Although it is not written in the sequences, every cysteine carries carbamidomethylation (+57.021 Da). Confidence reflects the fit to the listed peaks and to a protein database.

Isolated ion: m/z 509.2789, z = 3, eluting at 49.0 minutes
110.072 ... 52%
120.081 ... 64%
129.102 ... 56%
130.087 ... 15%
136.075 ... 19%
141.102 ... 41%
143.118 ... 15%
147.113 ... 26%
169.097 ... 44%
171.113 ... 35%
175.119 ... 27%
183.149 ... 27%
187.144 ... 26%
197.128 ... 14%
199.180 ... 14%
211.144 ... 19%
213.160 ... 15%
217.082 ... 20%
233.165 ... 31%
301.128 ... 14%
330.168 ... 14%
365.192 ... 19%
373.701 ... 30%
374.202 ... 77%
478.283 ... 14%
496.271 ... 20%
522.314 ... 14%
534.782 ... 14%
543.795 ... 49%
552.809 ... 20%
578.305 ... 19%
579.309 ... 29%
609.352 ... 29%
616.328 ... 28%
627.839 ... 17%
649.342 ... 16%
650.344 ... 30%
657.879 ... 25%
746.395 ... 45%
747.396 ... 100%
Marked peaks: 110.072 immonium H; 120.081 immonium F; 129.102 y(1)-H2O+; 130.087 y(1)-NH3+; 136.075 immonium Y; 147.113 y(1)+; 233.165 a(2)+; 616.328 y(6)+
Peptide candidates: {"FIYHHVLPDLSGK": 0.60}
Neutral mass: 1524.815 Da

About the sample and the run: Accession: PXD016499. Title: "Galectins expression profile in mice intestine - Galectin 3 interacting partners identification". The sample analysed here came from Mus musculus. Recorded for this sample: strain: C57BL/6; material: jejunum enterocytes. Cleavage enzyme: trypsin. Acquired with HCD fragmentation.